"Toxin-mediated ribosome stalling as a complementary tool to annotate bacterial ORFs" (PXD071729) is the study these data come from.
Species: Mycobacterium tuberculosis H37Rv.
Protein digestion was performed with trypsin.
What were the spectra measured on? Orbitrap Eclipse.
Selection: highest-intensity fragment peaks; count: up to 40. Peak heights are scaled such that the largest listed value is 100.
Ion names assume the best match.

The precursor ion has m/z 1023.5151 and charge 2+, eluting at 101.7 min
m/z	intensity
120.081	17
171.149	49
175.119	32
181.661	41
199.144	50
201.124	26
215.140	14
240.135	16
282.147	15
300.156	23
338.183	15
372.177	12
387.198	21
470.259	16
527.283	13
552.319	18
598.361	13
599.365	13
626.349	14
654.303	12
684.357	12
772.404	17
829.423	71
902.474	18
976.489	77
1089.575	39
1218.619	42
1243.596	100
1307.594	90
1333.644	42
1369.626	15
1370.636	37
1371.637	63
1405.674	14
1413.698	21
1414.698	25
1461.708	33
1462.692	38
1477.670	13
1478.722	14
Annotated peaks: y1+ at 175.12 | y2+ at 338.18 | y4+ at 552.32 | y6+ at 772.40 | y7+ at 829.42 | y8+ at 976.49 | y9+ at 1089.58 | y10+ at 1218.62 | y11+ at 1333.64 | y13+ at 1461.71 | b2+ at 199.14 | a2+ at 171.15 | int. LS at 201.12 | int. TI at 215.14 | imm. F at 120.08
Possible identities:
* VVLSGEGADELFGGYTIYR (99%)
Mods: none
Chemical formula: C93H140N22O30
Intensity explained: 45%
Bond coverage: 11 of 18
From protein: Putative asparagine synthetase [glutamine-hydrolyzing] (asnB, P9WN33)
Measured neutral mass: 2045.016 Da